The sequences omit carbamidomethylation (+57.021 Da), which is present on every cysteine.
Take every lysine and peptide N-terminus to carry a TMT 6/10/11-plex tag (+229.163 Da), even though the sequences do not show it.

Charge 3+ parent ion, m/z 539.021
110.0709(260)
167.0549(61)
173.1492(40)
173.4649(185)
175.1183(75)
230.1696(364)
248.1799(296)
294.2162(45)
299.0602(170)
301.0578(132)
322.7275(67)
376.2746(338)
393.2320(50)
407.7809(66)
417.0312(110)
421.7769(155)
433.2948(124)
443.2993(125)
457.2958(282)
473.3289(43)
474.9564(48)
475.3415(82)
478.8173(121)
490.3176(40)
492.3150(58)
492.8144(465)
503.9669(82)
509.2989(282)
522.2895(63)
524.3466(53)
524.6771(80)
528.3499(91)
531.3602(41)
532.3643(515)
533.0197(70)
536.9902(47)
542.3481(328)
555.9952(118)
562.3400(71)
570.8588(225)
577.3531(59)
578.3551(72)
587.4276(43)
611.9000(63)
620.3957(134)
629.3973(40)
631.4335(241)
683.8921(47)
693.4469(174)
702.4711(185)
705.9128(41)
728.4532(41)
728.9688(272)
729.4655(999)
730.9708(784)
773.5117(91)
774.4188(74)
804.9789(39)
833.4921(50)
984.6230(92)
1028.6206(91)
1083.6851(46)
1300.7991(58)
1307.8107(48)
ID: KGPTAAVGVK (prob. 0.99)
Modified residues: only the fixed ones; Share of listed intensity explained: 41%; Backbone bonds with an ion: 8 of 9; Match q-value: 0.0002; Protein match: Succinate--CoA ligase [ADP-forming] subunit beta, mitochondrial (CTHT_0005390, G0RY46); Protein positions: 174-183; Neutral mass: 1614.041 Da; Order taken from the database: P3-T4
Identified fragments:
110.0709(260) [unknown]
167.0549(61) [unknown]
173.1492(40) [unknown]
173.4649(185) [unknown]
175.1183(75) [unknown]
230.1696(364) [cleaved tag]
248.1799(296) [unknown]
294.2162(45) [b1^2]
299.0602(170) [unknown]
301.0578(132) [unknown]
322.7275(67) [b2^2]
376.2746(338) [y1]
393.2320(50) [unknown]
407.7809(66) [unknown]
417.0312(110) [unknown]
421.7769(155) [b4^2]
433.2948(124) [unknown]
443.2993(125) [unknown]
457.2958(282) [b5^2]
473.3289(43) [unknown]
474.9564(48) [unknown]
475.3415(82) [y2]
478.8173(121) [unknown]
490.3176(40) [unknown]
492.3150(58) [unknown]
492.8144(465) [b6^2]
503.9669(82) [unknown]
509.2989(282) [unknown]
522.2895(63) [unknown]
524.3466(53) [unknown]
524.6771(80) [unknown]
528.3499(91) [unknown]
531.3602(41) [unknown]
532.3643(515) [y3]
533.0197(70) [parent-18^3]
536.9902(47) [unknown]
542.3481(328) [b7^2]
555.9952(118) [unknown]
562.3400(71) [b8-17^2]
570.8588(225) [b8^2]
577.3531(59) [unknown]
578.3551(72) [unknown]
587.4276(43) [b1]
611.9000(63) [unknown]
620.3957(134) [b9^2]
629.3973(40) [unknown]
631.4335(241) [y4]
683.8921(47) [unknown]
693.4469(174) [unknown]
702.4711(185) [y5]
705.9128(41) [unknown]
728.4532(41) [unknown]
728.9688(272) [unknown]
729.4655(999) [unknown]
730.9708(784) [unknown]
773.5117(91) [y6]
774.4188(74) [unknown]
804.9789(39) [unknown]
833.4921(50) [unknown]
984.6230(92) [b6]
1028.6206(91) [y9]
1083.6851(46) [b7]
1300.7991(58) [unknown]
1307.8107(48) [unknown]

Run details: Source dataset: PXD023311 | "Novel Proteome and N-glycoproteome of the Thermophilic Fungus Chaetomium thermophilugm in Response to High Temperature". Sample organism: Thermochaetoides thermophila. Recorded for this sample: strain: CGMCC 3.17990; material: mycelium; medium: CCM medium; time: 3 days growth; temperature: 30, 50 and 55 °C mixed in one TMT set; fraction: 9. The digest was prepared with trypsin. Fragmentation by HCD; spectra measured on Q Exactive Plus.